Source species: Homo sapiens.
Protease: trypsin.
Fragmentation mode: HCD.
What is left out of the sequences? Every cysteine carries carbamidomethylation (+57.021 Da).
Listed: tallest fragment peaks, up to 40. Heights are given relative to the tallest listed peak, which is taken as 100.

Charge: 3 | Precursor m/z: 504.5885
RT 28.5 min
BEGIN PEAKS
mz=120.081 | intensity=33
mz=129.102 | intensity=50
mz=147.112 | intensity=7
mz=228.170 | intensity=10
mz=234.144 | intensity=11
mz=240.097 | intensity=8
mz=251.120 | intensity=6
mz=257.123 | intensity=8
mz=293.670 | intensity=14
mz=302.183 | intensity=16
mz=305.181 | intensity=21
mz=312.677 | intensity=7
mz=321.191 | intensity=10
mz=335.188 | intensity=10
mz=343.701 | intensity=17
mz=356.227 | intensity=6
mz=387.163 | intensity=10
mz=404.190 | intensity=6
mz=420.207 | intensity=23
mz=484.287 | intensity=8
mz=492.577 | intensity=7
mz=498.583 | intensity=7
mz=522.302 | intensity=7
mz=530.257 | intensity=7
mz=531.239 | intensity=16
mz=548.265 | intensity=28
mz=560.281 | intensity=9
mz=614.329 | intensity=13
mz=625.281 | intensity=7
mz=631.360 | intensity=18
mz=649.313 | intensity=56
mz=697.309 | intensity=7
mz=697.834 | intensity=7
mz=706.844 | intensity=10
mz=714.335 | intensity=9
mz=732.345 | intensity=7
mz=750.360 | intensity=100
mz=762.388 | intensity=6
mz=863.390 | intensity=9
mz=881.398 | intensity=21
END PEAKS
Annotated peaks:
y1	147.11
y2	234.14
y3	305.18
y4	420.21
y5	548.27
y6	649.31
y7	750.36
y8	881.40
y12 2+	706.84
b2	228.17
b3	356.23
b4	484.29
b5	631.36
b6	762.39
y1-H2O	129.10
y5-H2O	530.26
y5-NH3	531.24
y7-H2O	732.35
y8-H2O	863.39
y12-H2O 2+	697.83
b5-NH3	614.33
precursor-H2O 3+	498.58
QQ internal	257.12
QQF internal	404.19
immonium F	120.08
Hits:
1. VKQQFMTTQDASK 99%
Elemental formula: C64H106N18O22S; Intensity explained: 77%; Species: Homo sapiens; Neutral mass: 1510.744 Da